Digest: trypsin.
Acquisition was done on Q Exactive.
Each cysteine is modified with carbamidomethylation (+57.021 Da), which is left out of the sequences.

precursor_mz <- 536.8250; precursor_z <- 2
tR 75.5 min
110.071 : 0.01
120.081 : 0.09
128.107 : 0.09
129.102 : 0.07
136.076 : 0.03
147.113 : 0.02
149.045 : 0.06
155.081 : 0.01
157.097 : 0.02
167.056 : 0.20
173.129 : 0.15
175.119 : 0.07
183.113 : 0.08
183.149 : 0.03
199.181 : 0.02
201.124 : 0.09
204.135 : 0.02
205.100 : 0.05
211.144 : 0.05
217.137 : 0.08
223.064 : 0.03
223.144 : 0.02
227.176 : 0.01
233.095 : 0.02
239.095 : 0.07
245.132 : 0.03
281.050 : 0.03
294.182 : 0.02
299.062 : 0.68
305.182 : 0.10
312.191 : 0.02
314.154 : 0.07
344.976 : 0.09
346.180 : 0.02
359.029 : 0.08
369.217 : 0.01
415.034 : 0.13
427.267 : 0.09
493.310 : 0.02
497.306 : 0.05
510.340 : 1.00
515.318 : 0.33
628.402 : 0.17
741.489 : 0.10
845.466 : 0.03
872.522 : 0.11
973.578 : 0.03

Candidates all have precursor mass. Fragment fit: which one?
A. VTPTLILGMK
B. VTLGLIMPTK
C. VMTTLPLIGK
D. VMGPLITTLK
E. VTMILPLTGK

VTMILPLTGK, choice E.

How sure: 99%
Peaks accounted for:
ion	m/z
y1+	147.113
y2+	204.135
y3+	305.182
y5+	515.318
y6+	628.402
y7+	741.489
y8+	872.522
y9+	973.578
b2+	201.124
y1-H2O+	129.102
y5-H2O+	497.306
b2-H2O+	183.113
b3-H2O+	314.154
a2+	173.129
int(PLT-H2O)	294.182
int(PLT)	312.191
int(TMI)	346.180